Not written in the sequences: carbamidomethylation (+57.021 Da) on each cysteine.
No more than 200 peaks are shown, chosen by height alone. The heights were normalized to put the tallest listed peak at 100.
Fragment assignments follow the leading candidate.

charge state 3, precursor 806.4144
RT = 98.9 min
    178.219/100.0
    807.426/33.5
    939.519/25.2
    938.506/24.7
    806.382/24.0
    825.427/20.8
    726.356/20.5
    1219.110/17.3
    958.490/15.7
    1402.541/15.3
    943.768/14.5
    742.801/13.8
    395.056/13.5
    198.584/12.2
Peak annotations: 938.506 [y8]; 825.427 [y7]; 726.356 [y6]
Interpretation: DASFLK(gg)SFPWSVLVVDEAHR
Match confidence: possible
Other possibilities: -
Measured neutral mass: 2416.221 Da

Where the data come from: The sample material stems from Homo sapiens. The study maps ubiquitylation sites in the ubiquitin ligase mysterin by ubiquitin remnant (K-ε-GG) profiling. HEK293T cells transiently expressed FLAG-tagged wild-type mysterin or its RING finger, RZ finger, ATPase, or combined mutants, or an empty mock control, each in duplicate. Sample conditions: strain: HEK293T; material: cells; genotype: mysterin RING finger mutant (H4014N) overexpression; extract: K-ε-GG ubiquitin remnant peptide enrichment. Proteins were digested with trypsin. Instrument and fragmentation method: Orbitrap Fusion Lumos, HCD.